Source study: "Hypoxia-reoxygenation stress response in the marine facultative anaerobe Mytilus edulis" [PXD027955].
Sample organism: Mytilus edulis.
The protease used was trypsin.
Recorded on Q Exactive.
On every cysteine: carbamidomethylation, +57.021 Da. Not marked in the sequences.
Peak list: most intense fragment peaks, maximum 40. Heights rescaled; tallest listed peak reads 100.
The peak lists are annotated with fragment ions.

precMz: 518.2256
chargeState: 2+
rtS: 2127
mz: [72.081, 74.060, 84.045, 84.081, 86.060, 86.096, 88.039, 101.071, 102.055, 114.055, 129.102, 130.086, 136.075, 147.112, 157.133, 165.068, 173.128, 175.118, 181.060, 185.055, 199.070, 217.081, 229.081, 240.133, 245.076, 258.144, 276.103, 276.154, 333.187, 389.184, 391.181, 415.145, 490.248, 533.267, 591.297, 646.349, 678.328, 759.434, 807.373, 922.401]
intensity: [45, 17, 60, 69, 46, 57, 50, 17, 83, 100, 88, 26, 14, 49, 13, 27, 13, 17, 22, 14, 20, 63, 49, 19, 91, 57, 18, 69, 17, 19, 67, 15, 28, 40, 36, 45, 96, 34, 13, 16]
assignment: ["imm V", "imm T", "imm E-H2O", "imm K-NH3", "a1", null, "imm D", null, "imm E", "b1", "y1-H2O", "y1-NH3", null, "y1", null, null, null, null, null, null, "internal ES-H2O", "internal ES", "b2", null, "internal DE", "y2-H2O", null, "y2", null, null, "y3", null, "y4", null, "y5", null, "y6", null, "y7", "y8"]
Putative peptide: (ac)-ADESTVDEK [very high, 99%]
Molecular formula: C41H66N10O21
Calculated monoisotopic mass: 1034.4404 Da
Intensity explained: 76%
Cleavages seen: 8 of 8
Order not shown by the fragments: none